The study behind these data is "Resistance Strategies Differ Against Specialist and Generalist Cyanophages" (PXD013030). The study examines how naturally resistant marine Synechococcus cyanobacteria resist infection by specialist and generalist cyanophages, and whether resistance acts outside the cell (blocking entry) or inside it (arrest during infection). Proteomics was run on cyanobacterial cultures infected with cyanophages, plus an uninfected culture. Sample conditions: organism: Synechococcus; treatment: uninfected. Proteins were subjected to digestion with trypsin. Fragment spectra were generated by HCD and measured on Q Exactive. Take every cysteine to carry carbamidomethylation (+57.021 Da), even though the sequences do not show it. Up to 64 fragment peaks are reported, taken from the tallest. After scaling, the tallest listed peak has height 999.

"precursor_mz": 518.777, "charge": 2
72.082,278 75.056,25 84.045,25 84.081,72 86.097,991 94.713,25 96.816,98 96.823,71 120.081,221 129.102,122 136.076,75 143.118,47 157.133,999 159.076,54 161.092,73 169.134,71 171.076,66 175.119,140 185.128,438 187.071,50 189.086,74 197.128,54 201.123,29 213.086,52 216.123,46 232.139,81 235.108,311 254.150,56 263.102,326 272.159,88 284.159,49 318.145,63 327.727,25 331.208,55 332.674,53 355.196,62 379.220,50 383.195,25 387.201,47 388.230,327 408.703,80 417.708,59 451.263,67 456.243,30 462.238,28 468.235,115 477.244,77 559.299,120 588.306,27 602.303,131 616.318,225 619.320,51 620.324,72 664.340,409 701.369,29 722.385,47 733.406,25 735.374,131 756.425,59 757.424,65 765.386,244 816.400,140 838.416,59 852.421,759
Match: ALSTFEGVGR
Estimated confidence: very strong, 99%
Mods: none; Chemical formula: C45H73N13O15; Calculated mass: 1035.5349 Da
Ions assigned:
| m/z | ion |
|---|---|
| 72.082 | imm. V |
| 84.045 | imm. E-H2O |
| 86.097 | imm. L/I |
| 120.081 | imm. F |
| 157.133 | a2 |
| 159.076 | EG-CO internal |
| 161.092 | ST-CO internal |
| 171.076 | ST-H2O internal |
| 175.119 | y1 |
| 185.128 | b2 |
| 187.071 | EG internal |
| 189.086 | ST internal |
| 201.123 | LS internal |
| 232.139 | y2 |
| 254.150 | b3-H2O |
| 272.159 | b3 |
| 331.208 | y3 |
| 332.674 | y6++ |
| 355.196 | b4-H2O |
| 383.195 | y7++ |
| 388.230 | y4 |
| 417.708 | y8-H2O++ |
| 664.340 | y6 |
| 765.386 | y7 |
| 852.421 | y8 |